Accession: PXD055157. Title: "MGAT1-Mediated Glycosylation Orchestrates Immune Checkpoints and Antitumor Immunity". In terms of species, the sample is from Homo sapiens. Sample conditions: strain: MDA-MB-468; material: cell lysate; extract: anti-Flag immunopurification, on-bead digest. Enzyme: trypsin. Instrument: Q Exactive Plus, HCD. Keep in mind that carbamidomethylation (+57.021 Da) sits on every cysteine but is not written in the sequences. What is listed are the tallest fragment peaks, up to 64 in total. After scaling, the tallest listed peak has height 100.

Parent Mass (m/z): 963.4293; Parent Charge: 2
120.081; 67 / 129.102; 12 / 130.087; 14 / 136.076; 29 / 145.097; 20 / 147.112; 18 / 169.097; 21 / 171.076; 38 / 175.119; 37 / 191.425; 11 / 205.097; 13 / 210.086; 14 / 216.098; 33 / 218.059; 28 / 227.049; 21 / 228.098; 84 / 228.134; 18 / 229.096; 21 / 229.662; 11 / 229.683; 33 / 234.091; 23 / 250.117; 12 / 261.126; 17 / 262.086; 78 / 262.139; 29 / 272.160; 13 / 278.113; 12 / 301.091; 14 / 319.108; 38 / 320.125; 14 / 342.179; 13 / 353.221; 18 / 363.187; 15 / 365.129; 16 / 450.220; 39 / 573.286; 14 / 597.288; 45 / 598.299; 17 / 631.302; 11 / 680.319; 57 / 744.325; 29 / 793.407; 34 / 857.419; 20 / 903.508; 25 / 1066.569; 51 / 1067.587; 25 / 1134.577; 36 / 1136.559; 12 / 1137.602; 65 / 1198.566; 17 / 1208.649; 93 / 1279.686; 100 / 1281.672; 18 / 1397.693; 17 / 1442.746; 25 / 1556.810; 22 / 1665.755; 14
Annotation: 262.086: b2+, 120.081: immonium F, 597.288: y5+, 450.220: y4+, 319.108: b3+, 1134.577: y11-CH4SO+, 793.407: y7-CH4SO+, 744.325: y6+, 262.139: y2+, 234.091: a2+, 857.419: y7+, 147.112: y1+, 1198.566: y11+, 365.129: int. CGF, 363.187: y3+, 130.087: y1-NH3+, 320.125: int. GFD, 342.179: int. GGNI, 129.102: y1-H2O+
Peptide call: TCGFDFGGNIIM(ox)FSTDK (confidence 99%)
Chemical formula: C84H124N20O28S2
Error: +5.5 ppm
Share of listed intensity explained: 34%
Source protein: Eukaryotic translation initiation factor 3 subunit I (EIF3I, Q13347)
Protein positions: 98-114
Precursor neutral mass: 1924.844 Da
Order not fixed by the main ion series: T1-C2, F4-F6, G7-I10
Likely co-fragmented peptide: VGLTNYAAAYCTGLLLAR (2+), giving 175.119: y1+, 903.508: y8+, 1066.569: y9+, 1137.602: y10+, 1208.649: y11+, 1279.686: y12+, 1442.746: y13+